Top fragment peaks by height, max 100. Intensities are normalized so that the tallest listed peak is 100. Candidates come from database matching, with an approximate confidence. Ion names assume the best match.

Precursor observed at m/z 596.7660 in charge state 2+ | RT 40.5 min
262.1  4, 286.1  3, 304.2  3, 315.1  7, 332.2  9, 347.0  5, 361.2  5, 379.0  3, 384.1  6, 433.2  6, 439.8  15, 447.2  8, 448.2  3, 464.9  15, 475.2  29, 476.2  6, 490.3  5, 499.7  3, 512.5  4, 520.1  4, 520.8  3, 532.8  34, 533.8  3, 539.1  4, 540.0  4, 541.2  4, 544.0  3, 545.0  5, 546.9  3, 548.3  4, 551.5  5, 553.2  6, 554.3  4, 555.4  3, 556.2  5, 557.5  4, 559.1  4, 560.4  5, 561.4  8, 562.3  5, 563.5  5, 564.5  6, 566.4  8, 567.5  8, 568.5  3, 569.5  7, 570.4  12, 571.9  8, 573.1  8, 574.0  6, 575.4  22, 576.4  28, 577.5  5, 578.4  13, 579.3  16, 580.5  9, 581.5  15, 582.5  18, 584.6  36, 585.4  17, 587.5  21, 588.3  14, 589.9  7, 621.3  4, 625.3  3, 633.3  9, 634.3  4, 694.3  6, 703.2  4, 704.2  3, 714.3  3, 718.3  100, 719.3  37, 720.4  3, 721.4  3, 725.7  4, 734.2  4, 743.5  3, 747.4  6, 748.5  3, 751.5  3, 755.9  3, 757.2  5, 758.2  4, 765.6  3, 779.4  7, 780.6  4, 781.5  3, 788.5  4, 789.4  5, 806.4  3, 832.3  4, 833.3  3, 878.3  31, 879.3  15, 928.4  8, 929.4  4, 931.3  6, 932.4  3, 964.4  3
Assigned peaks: 262.1: y2+, 361.2: y3+, 490.3: y4+, 621.3: y5+, 718.3: y6+, 878.3: y7+, 439.8: y7++, 532.8: y8++, 315.1: b3+, 475.2: b4+, 703.2: b6+, 832.3: b7+, 931.3: b8+, 447.2: a4+, 587.5: precursor-H2O++, 476.2: b4+ isotope, 719.3: y6+ isotope, 879.3: y7+ isotope, 932.4: b8+ isotope
Sequence: AGWC[Carbamidomethyl]PMEVSR
Probability correct: 99%
Molecular formula: C50H77N15O15S2; Error: +0.8 ppm; Explained intensity: 39%; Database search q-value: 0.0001; Measured neutral mass: 1191.517 Da

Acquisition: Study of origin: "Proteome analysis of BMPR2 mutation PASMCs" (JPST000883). Taxonomy: Mus musculus. Recorded for this sample: material: pulmonary artery smooth muscle cells; treatment: hypoxia. Digestion: trypsin. The instrument used was Orbitrap Fusion ETD. Fragment tolerance: 0.5 m/z.